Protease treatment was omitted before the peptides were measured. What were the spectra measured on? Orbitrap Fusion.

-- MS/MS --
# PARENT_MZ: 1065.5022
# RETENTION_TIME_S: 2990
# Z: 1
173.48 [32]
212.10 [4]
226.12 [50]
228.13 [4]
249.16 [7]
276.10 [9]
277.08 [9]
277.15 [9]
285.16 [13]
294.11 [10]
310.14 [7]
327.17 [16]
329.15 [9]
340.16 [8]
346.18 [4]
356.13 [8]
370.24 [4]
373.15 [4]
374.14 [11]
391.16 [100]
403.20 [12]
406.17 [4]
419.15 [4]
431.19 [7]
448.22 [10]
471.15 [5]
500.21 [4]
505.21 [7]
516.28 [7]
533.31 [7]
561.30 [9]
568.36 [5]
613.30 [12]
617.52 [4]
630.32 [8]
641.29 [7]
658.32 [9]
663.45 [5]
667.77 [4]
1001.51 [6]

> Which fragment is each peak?
  391.16 y3
  327.17 y3-CH4SO
  285.16 int(LGN)
  448.22 b4
  294.11 y2
  658.32 b6-NH3
  561.30 b5
  277.15 b2
  276.10 y2-H2O
  340.16 int(NPQ)
  431.19 b4-NH3
  533.31 a5
  249.16 a2
  505.21 y4
  1001.51 precursor-CH4SO
  373.15 y3-H2O

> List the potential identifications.
* YLGNINPQM(+15.99) [0.99]

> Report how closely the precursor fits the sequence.
The calculated m/z comes out at 1065.5034, for an error of -1.1 ppm.

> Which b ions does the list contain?
b2, b4 and b5.